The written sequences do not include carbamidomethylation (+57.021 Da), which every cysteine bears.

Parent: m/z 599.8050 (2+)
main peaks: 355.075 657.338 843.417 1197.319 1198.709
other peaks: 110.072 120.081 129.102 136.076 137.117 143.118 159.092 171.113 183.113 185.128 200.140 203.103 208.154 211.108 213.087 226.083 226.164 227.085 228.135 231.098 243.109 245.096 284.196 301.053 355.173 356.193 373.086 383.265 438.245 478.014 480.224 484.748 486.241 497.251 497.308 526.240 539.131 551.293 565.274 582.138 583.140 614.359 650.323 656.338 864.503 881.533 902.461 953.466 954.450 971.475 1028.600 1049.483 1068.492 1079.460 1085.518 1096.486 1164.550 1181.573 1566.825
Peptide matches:
1) LNQWCNVVR[Label:13C(6)15N(4)] - 0.99
Modified residues: a heavy SILAC label on R9; Precursor error: +0.2 ppm; Matched intensity: 26%; Backbone bonds with an ion: 8 of 8; Protein: Bifunctional glutamate/proline--tRNA ligase (EPRS1, P07814); Position in protein: 1144-1152; Species: Homo sapiens; Precursor neutral mass: 1197.595 Da; Order not shown by the fragments: none
Annotation: 159.092 -> W immonium, 185.128 -> y1, 200.140 -> a2, 211.108 -> b2-NH3, 228.135 -> b2, 284.196 -> y2, 356.193 -> b3, 383.265 -> y3, 486.241 -> y7^2, 497.308 -> y4, 657.338 -> y5, 843.417 -> y6, 954.450 -> y7-NH3, 971.475 -> y7, 1068.492 -> y8-NH3, 1085.518 -> y8

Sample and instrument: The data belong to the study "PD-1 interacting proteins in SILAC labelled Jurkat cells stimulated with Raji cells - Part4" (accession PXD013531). The sample under study is from Homo sapiens. The study identifies proteins that interact with PD-1 in Jurkat T cells expressing Twin-Strep-tagged PD-1 after contact with SILAC heavy-labelled Raji B cells, expressing or lacking PD-L1, that present the superantigen SEE. Cells were analysed before stimulation and after 2 min of stimulation, in three independent replicates. Sample conditions: strain: Jurkat T cells with heavy-labelled Raji B cells; material: PD-1-OST affinity-purified complexes from cell lysate; extract: Strep-Tactin affinity purification. The proteins underwent trypsin digestion. Tandem mass spectra were obtained on Orbitrap Fusion Lumos. These are deconvoluted peaks, so an ion of higher charge, the precursor included, can appear at its 1+ m/z.